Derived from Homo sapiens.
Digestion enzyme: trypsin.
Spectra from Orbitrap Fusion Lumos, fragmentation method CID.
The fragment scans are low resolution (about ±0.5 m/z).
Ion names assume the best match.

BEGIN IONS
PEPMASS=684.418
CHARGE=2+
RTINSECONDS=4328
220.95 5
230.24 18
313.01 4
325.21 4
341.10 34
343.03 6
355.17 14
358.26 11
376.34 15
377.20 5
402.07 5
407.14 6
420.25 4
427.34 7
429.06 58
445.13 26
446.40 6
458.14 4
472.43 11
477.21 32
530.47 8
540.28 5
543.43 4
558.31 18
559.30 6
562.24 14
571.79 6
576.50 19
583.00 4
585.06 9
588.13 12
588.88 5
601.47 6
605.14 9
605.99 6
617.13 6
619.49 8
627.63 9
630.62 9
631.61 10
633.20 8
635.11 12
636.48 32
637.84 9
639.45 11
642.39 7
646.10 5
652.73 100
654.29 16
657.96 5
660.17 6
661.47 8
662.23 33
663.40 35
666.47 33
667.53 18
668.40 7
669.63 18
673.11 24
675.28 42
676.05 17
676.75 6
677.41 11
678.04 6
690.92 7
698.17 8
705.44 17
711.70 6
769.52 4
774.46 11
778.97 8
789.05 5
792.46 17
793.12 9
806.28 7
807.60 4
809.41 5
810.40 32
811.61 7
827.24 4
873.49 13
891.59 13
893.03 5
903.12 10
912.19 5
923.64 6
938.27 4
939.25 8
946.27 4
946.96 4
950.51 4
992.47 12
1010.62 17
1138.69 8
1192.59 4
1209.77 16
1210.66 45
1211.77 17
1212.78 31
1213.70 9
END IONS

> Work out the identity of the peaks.
* 376.34 = y1 +K(tmt)
* 477.21 = y2 +T
* 576.50 = y3 +V
* 663.40 = y4 +S
* 810.40 = y5 +F
* 923.64 = y6 +L
* 1010.62 = y7 +S
* 445.13 = b3 +(tmt)-GAS
* 558.31 = b4 +L
* 705.44 = b5 +F
* 792.46 = b6 +S
* 891.59 = b7 +V
* 992.47 = b8 +T
* 427.34 = b3-H2O
* 540.28 = b4-H2O
* 774.46 = b6-H2O
* 873.49 = b7-H2O
* 677.41 = a5
* 358.26 = b2 or y1-H2O
* 675.28 = prec-H2O^2+
* 377.20 = y1 isotope

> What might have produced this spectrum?
(tmt)-GASLFSVTK(tmt)
Confidence: 99%

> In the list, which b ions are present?
b3, b4, b5, b6, b7 and b8.

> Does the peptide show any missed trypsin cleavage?
It has none.